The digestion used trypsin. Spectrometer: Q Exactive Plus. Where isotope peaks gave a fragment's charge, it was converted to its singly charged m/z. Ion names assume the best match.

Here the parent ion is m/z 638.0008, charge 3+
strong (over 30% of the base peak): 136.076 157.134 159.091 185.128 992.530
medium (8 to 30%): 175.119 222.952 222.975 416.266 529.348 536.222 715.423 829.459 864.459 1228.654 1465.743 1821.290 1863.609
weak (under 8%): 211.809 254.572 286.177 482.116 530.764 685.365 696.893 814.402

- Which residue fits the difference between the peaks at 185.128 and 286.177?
  The observed gap, 101.049, agrees with the residue mass of threonine (T), 101.048.

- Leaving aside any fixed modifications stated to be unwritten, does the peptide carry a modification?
  No, none to report.

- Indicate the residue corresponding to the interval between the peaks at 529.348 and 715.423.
  The distance between the peaks is 186.075, which fits the residue mass of tryptophan (W), 186.079.

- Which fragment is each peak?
  175.119 = y1 +R, 529.348 = y4 +LQI, 715.423 = y5 +W, 829.459 = y6 +N, 992.530 = y7 +Y, 1228.654 = y9 +HV, 185.128 = b2 +AL, 286.177 = b3 +T, 157.134 = a2, 536.222 = int. PWDH, 136.076 = imm(Y), 159.091 = imm(W)

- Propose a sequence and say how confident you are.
  ALTPWDHVYNWLQIR
Conf.: 0.99

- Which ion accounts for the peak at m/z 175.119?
  Assignment for m/z 175.119: y1, i.e. the last residue (R), charge 1+.

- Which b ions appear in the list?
  b2 and b3.